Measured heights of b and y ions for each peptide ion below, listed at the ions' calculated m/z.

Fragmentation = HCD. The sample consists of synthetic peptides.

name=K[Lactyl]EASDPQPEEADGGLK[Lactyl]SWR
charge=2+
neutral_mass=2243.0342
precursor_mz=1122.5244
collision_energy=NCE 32
mass/charge            RelativeIntensity %    assignment
--------------------------------------------------------------------
175.12                 19                     y1
330.17                 66                     b2
361.20                 4                      y2
401.20                 56                     b3
448.23                 24                     y3
488.24                 14                     b4
531.27                 3                      y9 2+
603.26                 75                     b5
627.78                 4                      b11 2+
648.35                 16                     y4
700.31                 12                     b6
708.84                 17                     y12 2+
761.43                 3                      y5
772.87                 4                      y13 2+
818.45                 1                      y6
821.40                 14                     y14 2+
828.37                 42                     b7
875.47                 25                     y7
878.91                 1                      y15 2+
957.95                 1                      y17 2+
990.50                 13                     y8
1054.47                2                      b9
1061.54                13                     y9
1190.58                8                      y10
1254.55                6                      b11
1319.62                3                      y11
1369.58                4                      b12
1416.68                100                    y12
1544.73                4                      y13
1641.79                31                     y14
1756.81                6                      y15
1796.82                1                      b16
1914.88                1                      y17
$$$$

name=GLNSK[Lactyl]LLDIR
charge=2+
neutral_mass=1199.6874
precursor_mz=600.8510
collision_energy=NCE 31
mass/charge            RelativeIntensity %    assignment
--------------------------------------------------------------------
171.11                 32                     b2
175.12                 31                     y1
285.16                 11                     b3
288.20                 100                    y2
315.20                 1                      y5 2+
343.20                 2                      b6 2+
372.19                 7                      b4
403.23                 28                     y3
415.26                 5                      y6 2+
457.25                 1                      b8 2+
458.78                 2                      y7 2+
515.80                 1                      y8 2+
516.31                 28                     y4
572.30                 5                      b5
629.40                 50                     y5
685.39                 2                      b6
829.51                 19                     y6
916.55                 31                     y7
1026.58                1                      b9
1030.59                24                     y8
$$$$

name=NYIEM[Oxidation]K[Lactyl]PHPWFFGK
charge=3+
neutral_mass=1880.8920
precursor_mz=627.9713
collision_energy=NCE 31
mass/charge            RelativeIntensity %    assignment
--------------------------------------------------------------------
147.11                 56                     y1
204.13                 67                     y2
278.11                 83                     b2
351.20                 71                     y3
391.20                 63                     b3
391.21                 63                     y6 2+
459.73                 11                     y7 2+
508.26                 9                      y8 2+
520.24                 2                      b4
551.26                 1                      b8 2+
608.32                 17                     y9 2+
681.84                 26                     y10 2+
684.35                 16                     y5
746.36                 33                     y11 2+
781.40                 100                    y6
802.90                 48                     y12 2+
884.43                 4                      y13 2+
918.46                 11                     y7
1015.51                71                     y8
1215.63                10                     y9
1362.67                4                      y10
$$$$

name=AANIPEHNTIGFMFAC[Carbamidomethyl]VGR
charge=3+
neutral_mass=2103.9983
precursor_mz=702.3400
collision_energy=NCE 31
mass/charge            RelativeIntensity %    assignment
--------------------------------------------------------------------
143.08                 26                     b2
175.12                 100                    y1
232.14                 16                     y2
257.12                 34                     b3
281.64                 5                      y5 2+
331.21                 1                      y3
370.21                 6                      b4
491.24                 21                     y4
562.28                 36                     y5
596.30                 2                      b6
709.35                 41                     y6
807.89                 1                      b15 2+
840.39                 32                     y7
847.41                 3                      b8
948.45                 9                      b9
981.97                 6                      y17 2+
987.45                 5                      y8
1044.48                27                     y9
1118.56                14                     b11
1157.56                3                      y10
1258.61                3                      y11
1265.63                1                      b12
1509.71                1                      y13
$$$$

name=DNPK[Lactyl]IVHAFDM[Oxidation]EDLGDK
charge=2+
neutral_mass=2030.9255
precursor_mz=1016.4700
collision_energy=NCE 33
mass/charge            RelativeIntensity %    assignment
--------------------------------------------------------------------
147.11                 58                     y1
230.08                 39                     b2
262.14                 20                     y2
319.16                 61                     y3
327.13                 23                     b3
432.25                 76                     y4
527.25                 100                    b4
547.27                 27                     y5
640.33                 39                     b5
676.31                 17                     y6
739.40                 12                     b6
823.35                 27                     y7
876.46                 27                     b7
901.94                 52                     y15 2+
947.49                 16                     b8
1085.45                29                     y9
1094.56                23                     b9
1156.48                56                     y10
1293.54                46                     y11
1392.61                48                     y12
1505.69                20                     y13
$$$$